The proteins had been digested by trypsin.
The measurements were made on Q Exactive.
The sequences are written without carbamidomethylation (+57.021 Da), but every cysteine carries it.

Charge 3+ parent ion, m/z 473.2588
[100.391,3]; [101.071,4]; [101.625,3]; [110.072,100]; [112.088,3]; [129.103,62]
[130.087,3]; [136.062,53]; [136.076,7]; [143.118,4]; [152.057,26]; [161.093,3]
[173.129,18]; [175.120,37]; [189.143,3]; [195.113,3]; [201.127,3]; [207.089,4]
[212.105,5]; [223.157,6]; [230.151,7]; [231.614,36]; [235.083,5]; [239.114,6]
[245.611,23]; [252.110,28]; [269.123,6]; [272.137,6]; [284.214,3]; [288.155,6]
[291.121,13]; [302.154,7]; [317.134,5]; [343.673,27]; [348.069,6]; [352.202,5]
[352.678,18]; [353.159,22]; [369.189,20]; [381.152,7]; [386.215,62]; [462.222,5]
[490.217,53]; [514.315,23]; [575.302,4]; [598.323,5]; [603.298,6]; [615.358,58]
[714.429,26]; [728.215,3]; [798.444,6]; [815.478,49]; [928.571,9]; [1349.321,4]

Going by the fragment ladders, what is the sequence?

The neutral mass is 1416.755 Da for the 3+ precursor at m/z 473.2588.

From the C-terminus, the y series, with water plus one proton (19.018) as its origin:
y1 175.120: +156.102 = R
y3 386.215: +211.095 = possibly N + P (order not shown)
y4 514.315: +128.100 = K
y5 615.358: +101.043 = T
y6 714.429: +99.071 = V
y7 815.478: +101.049 = T
y8 928.571: +113.093 = L/I
From the last y ion to the intact peptide (MH+): 489.19 = unidentified residues

b series, N-terminal end first, starting from the mass of a proton (1.007):
b2 252.110: +251.103 = possibly H + N (order not shown)
b3 353.159: +101.049 = T
b4 490.217: +137.058 = H
b5 603.298: +113.081 = L/I

That gives <251.103>THLTVTK<211.095>R; these steps do not settle the rest. Mass does not tell L from I, so L stands for either.

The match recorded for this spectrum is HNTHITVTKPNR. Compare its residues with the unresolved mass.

The gap of 251.103 is HN, calculated 251.102.
The gap of 211.095 is PN, calculated 211.096.
The whole peptide comes to 1416.759 Da, against 1416.755 measured.

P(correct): 99%
Peak assignments:
y1: 175.120
y3: 386.215
y4: 514.315
y5: 615.358
y6: 714.429
y7: 815.478
y8: 928.571
b2: 252.110
b3: 353.159
b4: 490.217
b4²⁺: 245.611
b5: 603.298
b5²⁺: 302.154
b6²⁺: 352.678
y2-NH3: 272.137
y3-NH3: 369.189
y5-NH3: 598.323
y7-NH3: 798.444
b2-NH3: 235.083
b6-H2O²⁺: 343.673
a4: 462.222
int. PN: 212.105
int. TK: 230.151
int. TH: 239.114
int. THI: 352.202
imm H: 110.072
imm R-NH3: 112.088